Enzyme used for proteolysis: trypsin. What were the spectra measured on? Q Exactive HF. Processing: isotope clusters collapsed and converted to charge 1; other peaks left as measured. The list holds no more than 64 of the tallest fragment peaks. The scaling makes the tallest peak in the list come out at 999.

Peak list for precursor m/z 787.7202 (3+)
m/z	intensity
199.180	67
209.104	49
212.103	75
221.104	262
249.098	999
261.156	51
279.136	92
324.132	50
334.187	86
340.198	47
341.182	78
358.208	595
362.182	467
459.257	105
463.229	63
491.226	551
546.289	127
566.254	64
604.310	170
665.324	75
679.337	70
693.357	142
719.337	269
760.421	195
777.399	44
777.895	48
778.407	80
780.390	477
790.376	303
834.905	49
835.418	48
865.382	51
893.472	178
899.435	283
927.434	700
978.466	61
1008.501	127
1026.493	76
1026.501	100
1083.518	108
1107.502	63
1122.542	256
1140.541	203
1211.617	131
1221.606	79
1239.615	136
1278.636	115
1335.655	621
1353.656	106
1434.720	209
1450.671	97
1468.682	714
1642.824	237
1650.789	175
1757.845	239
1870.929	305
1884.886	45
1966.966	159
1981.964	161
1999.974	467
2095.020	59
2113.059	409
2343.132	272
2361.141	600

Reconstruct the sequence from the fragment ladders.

Given a precursor m/z of 787.7202 and a charge of 3+, the neutral mass equals 2360.139 Da.

The y-ion series, read from the C-terminus, with a start of 19.018 (water plus a proton):
y2 261.156: +242.138 = maybe E + L/I, or K + N; order not shown
y3 358.208: +97.052 = P
y4 459.257: +101.049 = T
y5 546.289: +87.032 = S
y6 693.357: +147.068 = F
y7 780.390: +87.033 = S
y8 893.472: +113.082 = L/I
y9 1008.501: +115.029 = D
y10 1122.542: +114.041 = N
y11 1221.606: +99.064 = V
y12 1278.636: +57.030 = G
y13 1335.655: +57.019 = G
y14 1434.720: +99.065 = V
y16 1642.824: +208.104 = maybe A + H; order not shown
y17 1757.845: +115.021 = D
y18 1870.929: +113.084 = L/I
y19 1999.974: +129.045 = E
y20 2113.059: +113.085 = L/I
Step from the final y ion to the whole peptide (MH+): 248.09 = maybe M(+15.99) + T; order not shown

Stepping through the b ions from the N-terminus, beginning from a proton (1.007):
b2 249.098: +248.091 = maybe M(+15.99) + T; order not shown
b3 362.182: +113.084 = L/I
b4 491.226: +129.044 = E
b5 604.310: +113.084 = L/I
b6 719.337: +115.027 = D
b7 790.376: +71.039 = A
b8 927.434: +137.058 = H
b9 1026.501: +99.067 = V
b10 1083.518: +57.017 = G
b11 1140.541: +57.023 = G
b12 1239.615: +99.074 = V
b13 1353.656: +114.041 = N
b14 1468.682: +115.026 = D

Partial sequence: (248.091 Da)LELDAHVGGVNDLSFSTP(242.138 Da). L is written for L/I.

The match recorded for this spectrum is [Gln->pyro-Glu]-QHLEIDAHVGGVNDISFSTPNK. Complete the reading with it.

The gap of 248.091 is [Gln->pyro-Glu]-QH, calculated 248.091.
The gap of 242.138 is NK, calculated 242.138.
The whole peptide comes to 2360.140 Da, against 2360.139 measured.

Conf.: 99%
Fragment matches: b2 at 249.10 | b14 at 1468.68 | b8 at 927.43 | y13 at 1335.66 | precursor at 2361.14 | y3 at 358.21 | b4 at 491.23 | y7 at 780.39 | b3 at 362.18 | y19 at 1999.97 | y20 at 2113.06 | y18 at 1870.93 | b7 at 790.38 | b17-H2O++ at 899.44 | b6 at 719.34 | a2 at 221.10 | y10 at 1122.54 | y17 at 1757.85 | y16 at 1642.82 | y14 at 1434.72 | b11 at 1140.54 | y8 at 893.47 | b16-H2O at 1650.79 | b5 at 604.31 | y19-H2O at 1981.96 | y6 at 693.36 | b12 at 1239.62 | a12 at 1211.62 | y5 at 546.29 | y9 at 1008.50 | y12 at 1278.64 | b10 at 1083.52 | b13 at 1353.66 | y4 at 459.26 | b9 at 1026.50 | b14-H2O at 1450.67 | a3 at 334.19 | y11 at 1221.61 | y3-NH3 at 341.18 | int. PN at 212.10 | a4 at 463.23 | y2 at 261.16 | int. DAH at 324.13 | b16++ at 834.91 | int. AH at 209.10 | y3-H2O at 340.20 | b18-H2O at 1884.89